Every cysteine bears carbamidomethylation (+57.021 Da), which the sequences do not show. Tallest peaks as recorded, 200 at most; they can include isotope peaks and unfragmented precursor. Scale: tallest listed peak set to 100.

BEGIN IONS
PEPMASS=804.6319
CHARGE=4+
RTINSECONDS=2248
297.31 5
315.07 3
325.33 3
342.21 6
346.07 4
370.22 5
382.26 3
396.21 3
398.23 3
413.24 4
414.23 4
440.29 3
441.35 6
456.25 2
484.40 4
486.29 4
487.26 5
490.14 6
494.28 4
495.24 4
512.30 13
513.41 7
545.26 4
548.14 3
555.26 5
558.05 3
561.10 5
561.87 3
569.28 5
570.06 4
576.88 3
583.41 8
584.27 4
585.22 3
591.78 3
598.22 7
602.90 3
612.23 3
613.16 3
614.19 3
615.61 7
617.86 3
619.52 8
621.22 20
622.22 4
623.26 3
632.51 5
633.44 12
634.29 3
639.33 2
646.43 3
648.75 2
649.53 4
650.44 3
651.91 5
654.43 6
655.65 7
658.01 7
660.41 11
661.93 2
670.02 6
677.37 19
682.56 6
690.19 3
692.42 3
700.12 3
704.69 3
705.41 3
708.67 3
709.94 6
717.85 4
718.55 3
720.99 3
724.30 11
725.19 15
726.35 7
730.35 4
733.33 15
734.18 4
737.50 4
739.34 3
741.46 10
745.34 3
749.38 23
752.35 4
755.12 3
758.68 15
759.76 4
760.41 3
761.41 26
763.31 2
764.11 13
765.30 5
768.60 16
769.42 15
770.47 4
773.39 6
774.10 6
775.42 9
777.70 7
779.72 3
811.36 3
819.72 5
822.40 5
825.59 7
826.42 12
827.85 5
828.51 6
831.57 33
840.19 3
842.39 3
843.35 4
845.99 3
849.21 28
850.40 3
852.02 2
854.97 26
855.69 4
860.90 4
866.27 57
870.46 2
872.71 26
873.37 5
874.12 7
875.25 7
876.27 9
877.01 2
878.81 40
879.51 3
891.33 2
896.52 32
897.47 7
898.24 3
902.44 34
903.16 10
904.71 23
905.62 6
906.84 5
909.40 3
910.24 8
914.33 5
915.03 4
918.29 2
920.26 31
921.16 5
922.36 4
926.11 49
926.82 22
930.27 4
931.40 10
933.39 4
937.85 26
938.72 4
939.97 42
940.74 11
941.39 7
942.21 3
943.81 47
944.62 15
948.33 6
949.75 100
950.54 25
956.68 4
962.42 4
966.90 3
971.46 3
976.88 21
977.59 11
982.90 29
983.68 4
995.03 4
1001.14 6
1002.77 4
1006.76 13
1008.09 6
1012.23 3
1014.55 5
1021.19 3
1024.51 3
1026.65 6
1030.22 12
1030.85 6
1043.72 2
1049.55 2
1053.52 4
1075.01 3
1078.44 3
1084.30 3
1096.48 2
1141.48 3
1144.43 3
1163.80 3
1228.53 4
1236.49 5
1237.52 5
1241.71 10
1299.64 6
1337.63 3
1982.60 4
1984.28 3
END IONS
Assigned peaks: b5 (370.22) | b6 (441.35) | y5 (490.14) | b7 (512.30) | b8 or b14^2 (583.41) | y6 (621.22) | y6 isotope (622.22) | b9 (654.43) | b18-H2O^2 or y22-H2O^3 (724.30) | b10 or b18-NH3^2 (725.19) | b18^2 (733.33) | b26^3 (761.41) | y23^3 (764.11) | y15^2 (768.60) | b11 (826.42) | y26^3 (854.97) | y17^2 (876.27) | y27^3 (878.81) | y28^3 (902.44) | y18^2 (904.71) | y29^3 (926.11) | b22^2 (926.82) | y19-NH3^2 or y19-H2O^2 (931.40) | y19^2 (939.97) | y30^3 (949.75) | y33^3 (1030.22) | y10 (1049.55) | b28^2 (1241.71) | b16 (1337.63)
Sequence: GAAAVAAAAATTTHTAAGTNGDEKGNSNIMSGGNR (prob. 99%)
Chemical formula: C127H211N45O51S | Error: -1.1 ppm | Bond coverage: 18 of 34 | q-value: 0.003 | Residues whose order the peaks leave open: G1-A2, A3-V5, A10-T11, T13-A16, T19-N20, G21-D22, E23-G25, S27-N28, S31-R35

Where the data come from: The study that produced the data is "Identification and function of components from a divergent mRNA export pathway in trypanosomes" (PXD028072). Sample species: Trypanosoma cruzi Dm28c. Sample details: strain: Dm28c; treatment: pull-down bait TcSub2. The proteins were cleaved with trypsin. Measured on LTQ Orbitrap XL ETD. Expect fragment mass errors of up to 0.5 m/z.